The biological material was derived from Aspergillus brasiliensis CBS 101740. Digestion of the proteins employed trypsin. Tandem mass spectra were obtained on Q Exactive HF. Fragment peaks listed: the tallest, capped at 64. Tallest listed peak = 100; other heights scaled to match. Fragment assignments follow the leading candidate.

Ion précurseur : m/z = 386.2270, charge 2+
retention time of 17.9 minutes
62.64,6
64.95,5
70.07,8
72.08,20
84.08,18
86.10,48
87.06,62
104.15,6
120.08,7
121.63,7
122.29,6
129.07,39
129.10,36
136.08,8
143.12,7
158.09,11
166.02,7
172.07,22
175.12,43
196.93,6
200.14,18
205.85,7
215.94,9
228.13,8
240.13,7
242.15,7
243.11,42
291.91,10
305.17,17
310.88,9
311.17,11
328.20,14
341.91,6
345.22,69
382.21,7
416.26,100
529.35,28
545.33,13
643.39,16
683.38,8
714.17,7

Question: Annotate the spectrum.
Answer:
- y1, 175.12
- y3, 345.22
- y4, 416.26
- y5, 529.35
- y6, 643.39
- b2, 129.07
- b3, 243.11
- y1-NH3, 158.09
- y3-NH3, 328.20
- y7-NH3, 683.38
- GN internal, 172.07
- NL-CO internal, 200.14
- NL internal, 228.13
- LAG internal, 242.15
- Imm-L/I, 86.10
- Imm-N, 87.06

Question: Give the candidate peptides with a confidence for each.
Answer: AGNLAGIR [secure]

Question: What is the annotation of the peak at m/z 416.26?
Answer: The annotation at m/z 416.26 is y4, which stands for the last 4 residues (AGIR), charge 1+.

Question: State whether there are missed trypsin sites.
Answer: There are none.